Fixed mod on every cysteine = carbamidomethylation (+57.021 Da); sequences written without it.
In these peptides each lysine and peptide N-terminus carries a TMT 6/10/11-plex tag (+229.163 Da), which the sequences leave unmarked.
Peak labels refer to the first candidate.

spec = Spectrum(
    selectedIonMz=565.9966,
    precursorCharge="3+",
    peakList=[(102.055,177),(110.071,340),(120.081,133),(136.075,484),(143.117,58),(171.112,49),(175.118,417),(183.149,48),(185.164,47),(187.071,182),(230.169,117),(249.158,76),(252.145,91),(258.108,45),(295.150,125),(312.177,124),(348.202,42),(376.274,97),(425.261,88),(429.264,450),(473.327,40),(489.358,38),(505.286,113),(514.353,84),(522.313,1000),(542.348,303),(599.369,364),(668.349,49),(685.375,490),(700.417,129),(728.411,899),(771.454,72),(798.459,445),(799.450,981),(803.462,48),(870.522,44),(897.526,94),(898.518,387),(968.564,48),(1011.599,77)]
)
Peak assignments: y1 (175.118), y2 (312.177), y3 (425.261), y4 (522.313), y5 (685.375), y6 (798.459), y7 (897.526), y8 (968.564), b2 (429.264), b3 (542.348), b4 (599.369), b5 (728.411), b6 (799.450), b7 (898.518), b8 (1011.599), y2-NH3 (295.150), y4-NH3 (505.286), y5-NH3 (668.349), a3 (514.353), a5 (700.417), a6 (771.454), a7 (870.522), internal-IG-CO (143.117), internal-IG (171.112), internal-GE (187.071), internal-GEA (258.108), internal-PLH (348.202), imm. E (102.055), imm. H (110.071), imm. Y (136.075), cleaved tag (230.169)
Possible peptides:
1. AQIGEAVLYPLHR [very high, 99%]
Chemical formula: C75[13C]4H127N20[15N]O20
Calculated mass: 1694.9671 Da
Matched intensity: 93%
Backbone bonds with an ion: 11 of 12
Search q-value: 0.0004
Neutral mass: 1694.968 Da
Residues whose order the peaks leave open: A1-Q2

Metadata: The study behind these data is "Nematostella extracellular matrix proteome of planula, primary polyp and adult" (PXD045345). The sample was taken from Nematostella vectensis. The sample: material: decellularized mesoglea (extracellular matrix). Protease used: trypsin. Instrument = Q Exactive.